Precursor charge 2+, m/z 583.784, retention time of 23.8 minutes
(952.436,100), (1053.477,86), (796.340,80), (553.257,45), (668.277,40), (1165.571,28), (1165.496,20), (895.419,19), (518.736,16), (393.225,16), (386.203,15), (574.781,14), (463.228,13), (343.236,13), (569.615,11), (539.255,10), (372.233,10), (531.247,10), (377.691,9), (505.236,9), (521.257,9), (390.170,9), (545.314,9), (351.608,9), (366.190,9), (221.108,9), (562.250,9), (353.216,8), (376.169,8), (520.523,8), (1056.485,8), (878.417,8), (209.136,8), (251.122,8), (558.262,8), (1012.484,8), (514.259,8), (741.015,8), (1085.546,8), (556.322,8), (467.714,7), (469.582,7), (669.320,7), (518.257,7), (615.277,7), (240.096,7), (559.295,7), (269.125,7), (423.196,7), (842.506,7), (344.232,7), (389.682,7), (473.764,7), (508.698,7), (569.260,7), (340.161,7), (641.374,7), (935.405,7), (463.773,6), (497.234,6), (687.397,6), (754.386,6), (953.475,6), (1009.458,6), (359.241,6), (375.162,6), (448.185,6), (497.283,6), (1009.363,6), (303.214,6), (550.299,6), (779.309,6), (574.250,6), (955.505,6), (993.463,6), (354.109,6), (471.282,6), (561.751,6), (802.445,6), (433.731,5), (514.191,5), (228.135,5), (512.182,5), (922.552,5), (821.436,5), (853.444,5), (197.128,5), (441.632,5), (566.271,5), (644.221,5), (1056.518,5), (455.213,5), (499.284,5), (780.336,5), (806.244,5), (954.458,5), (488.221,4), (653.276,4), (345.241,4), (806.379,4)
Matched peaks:
393.225 y3 +FAR
553.257 y4 +C(cam)
668.277 y5 +D
796.340 y6 +Q
895.419 y7 +V
952.436 y8 +G
1053.477 y9 +T
499.284 b5
779.309 y6-NH3
935.405 y8-NH3
467.714 y8-H2O^2
518.736 y9-NH3^2
197.128 b2-H2O
353.216 b4-H2O
574.781 prec-H2O^2
228.135 internal VQ
386.203 internal TGVQ
Likeliest peptide: ITGVQDC(cam)FAR
How sure: near certain
Mods: carbamidomethylation on C7 | Theoretical neutral mass: 1165.5550 Da | Backbone bonds with an ion: 7 of 9 | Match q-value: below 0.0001 | Precursor neutral mass: 1165.553 Da | Residues whose order the peaks leave open: F8-R10

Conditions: Sample origin: Brucella abortus. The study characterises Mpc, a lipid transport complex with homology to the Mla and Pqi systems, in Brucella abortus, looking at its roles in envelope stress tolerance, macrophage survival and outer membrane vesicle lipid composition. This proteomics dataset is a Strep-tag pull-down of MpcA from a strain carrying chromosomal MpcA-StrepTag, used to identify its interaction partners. Experimental condition: material: cell lysate; extract: Strep-tag affinity pull-down of MpcA (MagStrep XT beads). Digested with trypsin. The instrument was timsTOF Pro.